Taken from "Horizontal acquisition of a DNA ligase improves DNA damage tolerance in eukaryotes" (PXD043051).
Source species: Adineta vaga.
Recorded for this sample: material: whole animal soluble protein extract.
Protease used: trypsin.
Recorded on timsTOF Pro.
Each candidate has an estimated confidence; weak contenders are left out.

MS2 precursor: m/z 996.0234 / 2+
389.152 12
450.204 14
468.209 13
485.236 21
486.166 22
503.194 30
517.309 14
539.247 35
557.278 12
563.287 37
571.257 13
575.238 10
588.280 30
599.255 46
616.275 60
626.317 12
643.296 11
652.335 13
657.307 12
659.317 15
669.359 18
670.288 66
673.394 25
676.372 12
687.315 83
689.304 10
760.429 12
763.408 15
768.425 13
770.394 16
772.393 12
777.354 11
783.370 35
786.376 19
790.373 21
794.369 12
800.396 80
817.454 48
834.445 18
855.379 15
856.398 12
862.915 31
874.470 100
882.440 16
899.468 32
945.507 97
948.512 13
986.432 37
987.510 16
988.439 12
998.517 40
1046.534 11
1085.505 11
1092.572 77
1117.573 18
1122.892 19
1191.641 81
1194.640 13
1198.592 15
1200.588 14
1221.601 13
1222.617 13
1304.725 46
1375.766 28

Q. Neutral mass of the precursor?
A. A neutral mass of 1990.032 Da follows from (m/z − 1.00728) × 2.

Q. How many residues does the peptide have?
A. A total of 19 residues.

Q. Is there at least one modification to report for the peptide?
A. No modifications to list.

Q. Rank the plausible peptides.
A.
#1 MDAANLAIVFAPTILMDGK (99%)

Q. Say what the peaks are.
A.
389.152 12 b4
450.204 14 y4
468.209 13 unknown
485.236 21 unknown
486.166 22 b5-17
503.194 30 b5
517.309 14 unknown
539.247 35 unknown
557.278 12 unknown
563.287 37 y5
571.257 13 unknown
575.238 10 unknown
588.280 30 a6
599.255 46 b6-17
616.275 60 b6
626.317 12 unknown
643.296 11 unknown
652.335 13 unknown
657.307 12 unknown
659.317 15 a7
669.359 18 unknown
670.288 66 b7-17
673.394 25 unknown
676.372 12 y6
687.315 83 b7
689.304 10 unknown
760.429 12 unknown
763.408 15 unknown
768.425 13 unknown
770.394 16 unknown
772.393 12 unknown
777.354 11 unknown
783.370 35 b8-17
786.376 19 unknown
790.373 21 unknown
794.369 12 unknown
800.396 80 b8
817.454 48 unknown
834.445 18 unknown
855.379 15 unknown
856.398 12 unknown
862.915 31 unknown
874.470 100 y8
882.440 16 b9-17
899.468 32 b9
945.507 97 y9
948.512 13 unknown
986.432 37 unknown
987.510 16 p-17^2+
988.439 12 unknown
998.517 40 unknown
1046.534 11 b10
1085.505 11 unknown
1092.572 77 y10
1117.573 18 b11
1122.892 19 unknown
1191.641 81 y11
1194.640 13 unknown
1198.592 15 unknown
1200.588 14 unknown
1221.601 13 unknown
1222.617 13 unknown
1304.725 46 y12
1375.766 28 y13

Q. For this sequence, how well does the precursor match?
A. The calculated m/z comes out at 996.0207, for an error of +2.8 ppm.